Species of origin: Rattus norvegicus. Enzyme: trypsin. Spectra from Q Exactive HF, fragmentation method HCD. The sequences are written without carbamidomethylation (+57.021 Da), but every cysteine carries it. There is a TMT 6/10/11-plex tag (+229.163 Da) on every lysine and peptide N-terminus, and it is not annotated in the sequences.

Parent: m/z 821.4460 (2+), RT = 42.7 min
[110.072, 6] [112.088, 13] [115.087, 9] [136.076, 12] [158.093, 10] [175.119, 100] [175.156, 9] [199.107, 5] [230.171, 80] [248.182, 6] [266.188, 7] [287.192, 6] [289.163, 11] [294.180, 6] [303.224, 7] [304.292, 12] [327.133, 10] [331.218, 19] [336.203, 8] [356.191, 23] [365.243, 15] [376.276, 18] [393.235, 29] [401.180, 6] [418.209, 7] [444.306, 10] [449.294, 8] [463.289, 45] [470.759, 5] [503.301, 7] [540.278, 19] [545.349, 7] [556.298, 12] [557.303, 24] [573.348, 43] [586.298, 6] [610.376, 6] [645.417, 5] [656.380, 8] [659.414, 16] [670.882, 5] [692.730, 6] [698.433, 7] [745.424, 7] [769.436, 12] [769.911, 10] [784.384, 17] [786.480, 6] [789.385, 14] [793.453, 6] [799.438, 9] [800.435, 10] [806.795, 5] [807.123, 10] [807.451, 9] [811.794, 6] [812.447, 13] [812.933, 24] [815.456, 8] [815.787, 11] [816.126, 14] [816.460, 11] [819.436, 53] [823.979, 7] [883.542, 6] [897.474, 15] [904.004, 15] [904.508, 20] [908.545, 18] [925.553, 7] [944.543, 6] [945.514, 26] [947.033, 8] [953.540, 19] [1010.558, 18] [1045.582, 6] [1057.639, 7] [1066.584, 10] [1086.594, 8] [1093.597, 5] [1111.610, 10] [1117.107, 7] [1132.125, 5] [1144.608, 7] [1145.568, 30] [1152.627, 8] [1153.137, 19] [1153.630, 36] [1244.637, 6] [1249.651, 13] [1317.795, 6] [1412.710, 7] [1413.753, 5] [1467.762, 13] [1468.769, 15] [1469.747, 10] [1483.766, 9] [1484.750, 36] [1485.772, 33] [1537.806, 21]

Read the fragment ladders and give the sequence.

The neutral mass is 1640.877 Da for the 2+ precursor at m/z 821.4460.

y series from the C-terminal end, starting value H2O + H+ (19.018):
y1 175.119: +156.101 = R
y3 418.209: +243.090 = possibly D + Q, or E + N, or G + W (order not shown)
y? 745.424: +327.215 = a gap of unknown composition
y? 1086.594: +341.170 = a gap of unknown composition
y? 1249.651: +163.057 = Y
Intact peptide (MH+) less the final y ion: 392.23 = Y with the terminal +229.16

Beginning at a proton (1.007), read the b ions from the N-terminus:
b1 393.235: +392.228 = Y with the terminal +229.16
b2 556.298: +163.063 = Y
b4 784.384: +228.086 = possibly M + P, or N + N (order not shown)
b5 897.474: +113.090 = L/I
b6 1010.558: +113.084 = L/I
b7 1111.610: +101.052 = T
b? 1467.762: +356.152 = a gap of unknown composition
What is left from the last b ion to MH+ less water: 156.11 = R

From b 1111.610, y 418.209 and the neutral mass: 113.07 = L/I

Putting the steps together: YY<gap 228.086>LLTL<gap 243.090>R. This is not a full sequence. Mass does not tell L from I, so L stands for either.

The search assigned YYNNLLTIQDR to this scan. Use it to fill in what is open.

NN weighs 228.086, for the gap of 228.086.
QD weighs 243.086, for the gap of 243.090.
Total: 1640.873 Da calculated, 1640.877 Da from the precursor.

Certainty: 99%
Peaks accounted for:
175.12	y1 +R
418.21	y3 +QD
745.42	y6 +LTI
1086.59	y9 +NNL
1249.65	y10 +Y
393.24	b1 +Y
556.30	b2 +Y
784.38	b4 +NN
897.47	b5 +L
1010.56	b6 +L
1111.61	b7 +T
1467.76	b10 +IQD
158.09	y1-NH3
401.18	y3-NH3
1093.60	b7-H2O
365.24	a1
812.45	precursor-H2O(2+)
812.93	precursor-NH3(2+)
112.09	imm(R-NH3)
136.08	imm(Y)
230.17	intact tag
1468.77	b10 M+1